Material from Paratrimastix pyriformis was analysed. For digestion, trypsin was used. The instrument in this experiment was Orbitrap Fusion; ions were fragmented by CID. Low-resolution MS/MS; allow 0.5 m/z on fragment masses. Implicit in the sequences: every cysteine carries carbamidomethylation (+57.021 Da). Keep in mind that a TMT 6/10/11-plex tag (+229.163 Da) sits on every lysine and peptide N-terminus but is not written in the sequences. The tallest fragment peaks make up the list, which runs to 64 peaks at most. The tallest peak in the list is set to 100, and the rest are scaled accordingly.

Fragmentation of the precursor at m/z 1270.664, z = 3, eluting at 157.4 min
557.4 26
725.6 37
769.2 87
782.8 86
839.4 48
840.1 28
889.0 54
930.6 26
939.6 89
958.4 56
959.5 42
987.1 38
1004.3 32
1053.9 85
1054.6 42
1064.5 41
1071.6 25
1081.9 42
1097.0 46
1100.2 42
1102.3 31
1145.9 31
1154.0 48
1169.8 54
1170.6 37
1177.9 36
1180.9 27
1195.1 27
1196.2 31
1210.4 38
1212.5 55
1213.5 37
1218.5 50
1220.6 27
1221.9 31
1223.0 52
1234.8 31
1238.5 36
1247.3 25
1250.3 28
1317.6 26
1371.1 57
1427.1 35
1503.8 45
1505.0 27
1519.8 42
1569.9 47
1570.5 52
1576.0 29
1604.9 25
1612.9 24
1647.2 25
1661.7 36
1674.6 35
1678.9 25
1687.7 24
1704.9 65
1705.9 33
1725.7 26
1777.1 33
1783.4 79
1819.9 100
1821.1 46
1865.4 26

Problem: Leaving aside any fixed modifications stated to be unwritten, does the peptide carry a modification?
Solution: No, none.

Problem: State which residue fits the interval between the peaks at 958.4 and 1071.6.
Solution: Gap of 113.2 observed, consistent with residue mass 113.1 for leucine or isoleucine (L/I).

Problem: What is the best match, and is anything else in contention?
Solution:
  ITLPDGTHLGNTDIVTLDGGSGEVFLGEVAIQDAR, probability 99%

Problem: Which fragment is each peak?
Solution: y9 (958.4), y10 (1071.6), y11 (1218.5), y12 (1317.6), y14 (1503.8), y17 (1704.9), y18 (1819.9), y23²⁺ (1180.9), b3 (557.4), b5 (769.2), b8 (1064.5), b10 (1234.8), b12²⁺ (725.6), b13²⁺ (782.8), b14²⁺ (839.4), b15 (1777.1), b15²⁺ (889.0), b16²⁺ (939.6), b18²⁺ (1053.9), b19²⁺ (1081.9), b21²⁺ (1154.0), b23²⁺ (1247.3), b26²⁺ (1427.1), b28²⁺ (1519.8), b30²⁺ (1604.9), b31²⁺ (1661.7), b32²⁺ (1725.7), b33²⁺ (1783.4), b16-H2O²⁺ (930.6), y9+i (959.5), y17+i (1705.9), y18+i (1821.1)

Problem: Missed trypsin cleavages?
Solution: No.

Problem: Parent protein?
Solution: Pyruvate, phosphate dikinase (PPDK, A0SNX6), residues 477 to 511.

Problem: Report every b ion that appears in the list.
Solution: b3, b5, b8, b10, b12, b13, b14, b15, b16, b18, b19, b21, b23, b26, b28, b30, b31, b32 and b33.

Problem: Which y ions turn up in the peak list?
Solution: y9, y10, y11, y12, y14, y17, y18 and y23.